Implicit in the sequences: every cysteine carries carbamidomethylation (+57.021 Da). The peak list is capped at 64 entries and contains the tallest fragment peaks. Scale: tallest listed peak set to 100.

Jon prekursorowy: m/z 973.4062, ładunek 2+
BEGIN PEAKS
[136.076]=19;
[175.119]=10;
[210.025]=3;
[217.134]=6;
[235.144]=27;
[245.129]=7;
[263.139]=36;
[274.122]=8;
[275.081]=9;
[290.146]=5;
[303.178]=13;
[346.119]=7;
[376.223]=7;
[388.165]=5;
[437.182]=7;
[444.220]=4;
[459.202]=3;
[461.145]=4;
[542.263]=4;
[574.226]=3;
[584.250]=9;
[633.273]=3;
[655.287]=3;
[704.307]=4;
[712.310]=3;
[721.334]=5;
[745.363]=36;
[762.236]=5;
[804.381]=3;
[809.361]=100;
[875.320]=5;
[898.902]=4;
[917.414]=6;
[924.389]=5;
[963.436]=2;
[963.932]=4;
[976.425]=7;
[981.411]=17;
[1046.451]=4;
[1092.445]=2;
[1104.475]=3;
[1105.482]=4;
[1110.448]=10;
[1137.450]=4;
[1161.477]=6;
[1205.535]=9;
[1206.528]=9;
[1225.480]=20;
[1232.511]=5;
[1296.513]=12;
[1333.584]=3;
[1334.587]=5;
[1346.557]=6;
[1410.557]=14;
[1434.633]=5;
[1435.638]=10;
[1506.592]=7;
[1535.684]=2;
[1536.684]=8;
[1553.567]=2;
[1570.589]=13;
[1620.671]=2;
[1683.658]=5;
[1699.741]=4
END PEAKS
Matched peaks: 175.119 y1, 290.146 y2, 437.182 y3, 584.250 y4, 655.287 y5, 712.310 y6, 809.361 y7, 924.389 y8, 981.411 y9, 1110.448 y10, 1225.480 y11, 1296.513 y12, 1410.557 y13, 1570.589 y14, 263.139 b2, 376.223 b3, 721.334 b6, 1137.450 b10, 745.363 y7-CH4SO, 917.414 y9-CH4SO, 1046.451 y10-CH4SO, 1092.445 y10-H2O, 1161.477 y11-CH4SO, 1232.511 y12-CH4SO, 1346.557 y13-CH4SO, 1506.592 y14-CH4SO, 1553.567 y14-NH3, 245.129 b2-H2O, 633.273 b5-NH3, 704.307 b6-NH3, 235.144 a2, 274.122 int. IC, 275.081 int. CN, 346.119 int. CNA, 388.165 int. ICN, 459.202 int. ICNA, 461.145 int. CNAD, 136.076 Imm-Y
Ranked matches:
  YVICNADEGDPGAFM(+15.99)DR - confident, 99%
Chemical formula: C81H120N22O30S2 | Calculated monoisotopic mass: 1944.7982 Da | Share of listed intensity explained: 77% | Cleavages seen: 15 of 16 | Protein match: Hydrogenase subunit (hoxF, P74024) | Location: 195-211 | Taxon: Synechocystis sp. | Residues the ladder does not order: Y1-V2

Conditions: organism=Synechocystis sp. PCC 6803 substr. GT-I. Sample details: strain: PCC 6803 substrain GT-I; material: cells; medium: BG-11; setting: turbidostat photobioreactor, artificial day-night light regime, 7% CO2. Peptides were generated by digestion with trypsin. Which instrument and fragmentation? Q Exactive HF and HCD.